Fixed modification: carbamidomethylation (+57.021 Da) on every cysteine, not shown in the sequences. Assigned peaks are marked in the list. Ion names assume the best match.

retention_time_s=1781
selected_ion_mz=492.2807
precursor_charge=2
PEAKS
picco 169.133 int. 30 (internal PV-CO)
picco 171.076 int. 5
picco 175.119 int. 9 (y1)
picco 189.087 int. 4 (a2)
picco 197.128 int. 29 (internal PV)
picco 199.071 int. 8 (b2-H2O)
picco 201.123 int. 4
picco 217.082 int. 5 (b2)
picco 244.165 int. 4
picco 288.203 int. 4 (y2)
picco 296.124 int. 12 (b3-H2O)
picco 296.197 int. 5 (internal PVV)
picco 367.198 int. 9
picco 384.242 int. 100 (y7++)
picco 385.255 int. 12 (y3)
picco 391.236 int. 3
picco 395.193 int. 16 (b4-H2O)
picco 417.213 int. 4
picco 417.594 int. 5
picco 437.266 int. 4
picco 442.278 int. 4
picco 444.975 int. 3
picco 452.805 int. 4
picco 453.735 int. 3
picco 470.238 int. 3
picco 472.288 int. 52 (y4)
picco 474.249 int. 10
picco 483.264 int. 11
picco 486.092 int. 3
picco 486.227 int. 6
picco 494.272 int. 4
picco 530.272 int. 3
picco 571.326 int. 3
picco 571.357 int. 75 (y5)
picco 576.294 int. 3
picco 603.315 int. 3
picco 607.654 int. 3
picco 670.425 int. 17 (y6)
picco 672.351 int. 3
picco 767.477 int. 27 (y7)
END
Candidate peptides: {"ESPVVSPLR": "high, 99%"}
Elemental formula: C43H74N12O14
Calculated monoisotopic mass: 982.5447 Da
Error: +2.1 ppm
Explained intensity: 79%
Protein: Uncharacterized protein (TGME49_277710, S8ESZ0)
Taxon: Toxoplasma gondii
Residues whose order the peaks leave open: E1-S2

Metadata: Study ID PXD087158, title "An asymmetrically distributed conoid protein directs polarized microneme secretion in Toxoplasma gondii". The sample is from Toxoplasma gondii ME49. Experimental condition: extract: streptavidin enrichment of biotinylated proteins, in-gel tryptic digest. The proteins had been digested by trypsin.